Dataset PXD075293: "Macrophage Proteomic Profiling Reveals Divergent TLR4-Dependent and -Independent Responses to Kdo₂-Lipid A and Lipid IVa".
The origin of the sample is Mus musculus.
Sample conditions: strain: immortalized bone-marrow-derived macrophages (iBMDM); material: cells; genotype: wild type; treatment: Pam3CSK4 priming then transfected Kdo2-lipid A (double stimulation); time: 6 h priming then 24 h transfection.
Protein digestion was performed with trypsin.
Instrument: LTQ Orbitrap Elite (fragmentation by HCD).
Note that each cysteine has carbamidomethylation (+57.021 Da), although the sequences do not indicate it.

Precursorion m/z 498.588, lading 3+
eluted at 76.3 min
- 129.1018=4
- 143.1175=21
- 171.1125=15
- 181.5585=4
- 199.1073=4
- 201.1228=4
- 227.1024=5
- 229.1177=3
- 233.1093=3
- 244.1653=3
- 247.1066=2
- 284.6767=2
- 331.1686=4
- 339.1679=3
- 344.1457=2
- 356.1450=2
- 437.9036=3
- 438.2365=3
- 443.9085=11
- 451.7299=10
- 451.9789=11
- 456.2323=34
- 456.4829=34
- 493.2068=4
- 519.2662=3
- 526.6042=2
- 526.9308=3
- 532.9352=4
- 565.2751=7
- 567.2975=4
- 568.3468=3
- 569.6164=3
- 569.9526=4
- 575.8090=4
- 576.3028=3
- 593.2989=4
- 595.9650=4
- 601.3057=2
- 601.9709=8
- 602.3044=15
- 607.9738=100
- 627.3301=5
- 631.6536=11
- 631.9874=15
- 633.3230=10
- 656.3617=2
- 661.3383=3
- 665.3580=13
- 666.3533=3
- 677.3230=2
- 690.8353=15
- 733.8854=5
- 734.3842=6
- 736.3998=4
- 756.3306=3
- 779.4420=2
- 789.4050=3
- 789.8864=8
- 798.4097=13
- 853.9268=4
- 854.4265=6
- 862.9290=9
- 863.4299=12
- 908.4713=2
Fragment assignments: y6 = 779.4420 | y8 2+ = 519.2662 | y9 2+ = 575.8090 | y10 2+ = 633.3230 | y11 2+ = 690.8353 | b2 = 229.1177 | b3 = 344.1457 | y1-H2O = 129.1018 | y9-NH3 2+ = 567.2975 | a2 = 201.1228
Proposed peptide: LDDIEEFESIRK (90%)
Modifications: none; Elemental formula: C65H104N16O24; Calculated monoisotopic mass: 1492.7409 Da; Intensity explained: 10%; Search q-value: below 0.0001; Protein match: Anaphase-promoting complex subunit CDC26 (Cdc26, Q99JP4); Residues: 13-24; Observed mass: 1492.742 Da